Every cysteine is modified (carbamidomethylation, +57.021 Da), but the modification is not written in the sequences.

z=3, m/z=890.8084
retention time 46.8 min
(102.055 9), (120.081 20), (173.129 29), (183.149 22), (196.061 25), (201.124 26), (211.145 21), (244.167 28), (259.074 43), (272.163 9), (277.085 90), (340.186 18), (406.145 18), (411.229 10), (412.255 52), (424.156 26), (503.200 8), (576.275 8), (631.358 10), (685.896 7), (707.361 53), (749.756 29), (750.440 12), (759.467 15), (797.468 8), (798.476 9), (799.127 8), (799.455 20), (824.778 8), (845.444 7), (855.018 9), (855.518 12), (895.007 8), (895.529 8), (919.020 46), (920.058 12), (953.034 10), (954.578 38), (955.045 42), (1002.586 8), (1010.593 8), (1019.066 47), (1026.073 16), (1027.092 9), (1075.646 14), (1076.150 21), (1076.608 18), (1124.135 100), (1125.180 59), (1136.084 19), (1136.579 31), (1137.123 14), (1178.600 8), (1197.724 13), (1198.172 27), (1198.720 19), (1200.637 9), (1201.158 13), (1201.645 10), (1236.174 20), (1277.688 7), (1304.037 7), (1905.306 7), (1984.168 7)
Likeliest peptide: EM[Oxidation]FPIEAGAINPENRIIPHLPAPK [90%]
Modifications: oxidation on M2
Elemental formula: C121H192N32O34S
Calculated mass: 2669.3999 Da
Precursor mass error: +1.3 ppm
Matched intensity: 41%
Observed mass: 2669.403 Da
Residues the ladder does not order: E1-M2, P4-I5, E6-A7, G8-L20, P23-K24
Identified fragments:
(102.055 9) a1, (120.081 20) immonium F, (173.129 29) unknown, (183.149 22) unknown, (196.061 25) unknown, (201.124 26) unknown, (211.145 21) unknown, (244.167 28) y2, (259.074 43) b2-H2O, (272.163 9) unknown, (277.085 90) b2, (340.186 18) internal PIE, (406.145 18) b3-H2O, (411.229 10) unknown, (412.255 52) y4, (424.156 26) b3, (503.200 8) b4-H2O, (576.275 8) unknown, (631.358 10) unknown, (685.896 7) unknown, (707.361 53) unknown, (749.756 29) y21^3, (750.440 12) unknown, (759.467 15) unknown, (797.468 8) unknown, (798.476 9) unknown, (799.127 8) unknown, (799.455 20) unknown, (824.778 8) unknown, (845.444 7) unknown, (855.018 9) unknown, (855.518 12) y8-NH3, (895.007 8) unknown, (895.529 8) unknown, (919.020 46) y17^2, (920.058 12) unknown, (953.034 10) unknown, (954.578 38) unknown, (955.045 42) unknown, (1002.586 8) unknown, (1010.593 8) unknown, (1019.066 47) y19^2, (1026.073 16) unknown, (1027.092 9) unknown, (1075.646 14) unknown, (1076.150 21) unknown, (1076.608 18) unknown, (1124.135 100) y21^2, (1125.180 59) unknown, (1136.084 19) unknown, (1136.579 31) unknown, (1137.123 14) unknown, (1178.600 8) b21^2, (1197.724 13) unknown, (1198.172 27) unknown, (1198.720 19) unknown, (1200.637 9) unknown, (1201.158 13) unknown, (1201.645 10) unknown, (1236.174 20) unknown, (1277.688 7) unknown, (1304.037 7) unknown, (1905.306 7) unknown, (1984.168 7) unknown

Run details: Source species: Homo sapiens. Proteolytic enzyme: trypsin. Dissociation method: HCD.